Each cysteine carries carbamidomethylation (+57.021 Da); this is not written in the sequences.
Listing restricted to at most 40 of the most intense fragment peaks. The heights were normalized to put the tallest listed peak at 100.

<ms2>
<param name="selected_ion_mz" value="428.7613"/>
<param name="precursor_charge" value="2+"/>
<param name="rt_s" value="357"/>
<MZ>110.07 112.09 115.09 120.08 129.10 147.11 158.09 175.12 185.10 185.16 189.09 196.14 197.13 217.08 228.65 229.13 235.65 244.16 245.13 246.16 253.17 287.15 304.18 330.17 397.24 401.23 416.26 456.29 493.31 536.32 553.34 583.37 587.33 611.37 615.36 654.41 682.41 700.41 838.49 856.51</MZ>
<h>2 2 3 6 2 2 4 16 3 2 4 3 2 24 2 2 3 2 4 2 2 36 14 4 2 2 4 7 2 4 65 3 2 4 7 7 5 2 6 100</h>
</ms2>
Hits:
1. FRPPIAR: 0.80
2. another sequence or form: 0.20
Measured neutral mass: 855.508 Da
Ion assignments: 175.12 [y1] | 246.16 [y2] | 456.29 [y4] | 228.65 [y4^2] | 553.34 [y5] | 304.18 [b2] | 401.23 [b3] | 611.37 [b5] | 682.41 [b6] | 158.09 [y1-17] | 229.13 [y2-17] | 536.32 [y5-17] | 287.15 [b2-17] | 583.37 [a5] | 654.41 [a6] | 856.51 [precursor] | 112.09 [immonium R-17] | 120.08 [immonium F]

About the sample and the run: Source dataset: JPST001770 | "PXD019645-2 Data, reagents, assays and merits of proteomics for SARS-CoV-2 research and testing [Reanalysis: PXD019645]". The protease used was trypsin. Data were collected on Orbitrap Fusion Lumos.